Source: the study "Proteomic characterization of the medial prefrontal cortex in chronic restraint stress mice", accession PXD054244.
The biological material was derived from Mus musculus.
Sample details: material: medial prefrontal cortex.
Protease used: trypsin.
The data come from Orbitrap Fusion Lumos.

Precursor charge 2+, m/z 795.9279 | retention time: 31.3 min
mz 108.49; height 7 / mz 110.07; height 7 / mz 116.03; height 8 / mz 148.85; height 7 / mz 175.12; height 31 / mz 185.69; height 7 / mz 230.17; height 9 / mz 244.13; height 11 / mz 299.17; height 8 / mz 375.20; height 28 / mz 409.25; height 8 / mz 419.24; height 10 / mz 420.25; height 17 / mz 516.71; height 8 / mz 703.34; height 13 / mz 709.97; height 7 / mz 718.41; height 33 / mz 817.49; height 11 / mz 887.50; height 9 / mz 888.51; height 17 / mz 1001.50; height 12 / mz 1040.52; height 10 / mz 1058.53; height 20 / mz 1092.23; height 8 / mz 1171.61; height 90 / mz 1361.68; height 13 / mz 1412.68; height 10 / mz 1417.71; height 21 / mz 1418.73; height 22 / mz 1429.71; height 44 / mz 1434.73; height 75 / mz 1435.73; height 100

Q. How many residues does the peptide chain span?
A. Length: 12 residues.

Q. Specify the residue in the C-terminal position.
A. R, arginine.

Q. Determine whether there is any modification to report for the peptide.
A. Yes, the peptide carries a TMTpro tag on the N-terminus.

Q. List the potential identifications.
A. [+304.2071]-DLGQVAAQEAER (confident)

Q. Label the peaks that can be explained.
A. 175.12 y1 | 299.17 int LGQ | 375.20 y3 | 420.25 b1 | 703.34 y6 | 718.41 b4 | 817.49 b5 | 888.51 b6 | 1001.50 y9 | 1040.52 y10-H2O | 1058.53 y10 | 1171.61 y11

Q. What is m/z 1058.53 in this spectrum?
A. The peak at m/z 1058.53 belongs to y10, i.e. the last 10 residues (GQVAAQEAER), charge 1+.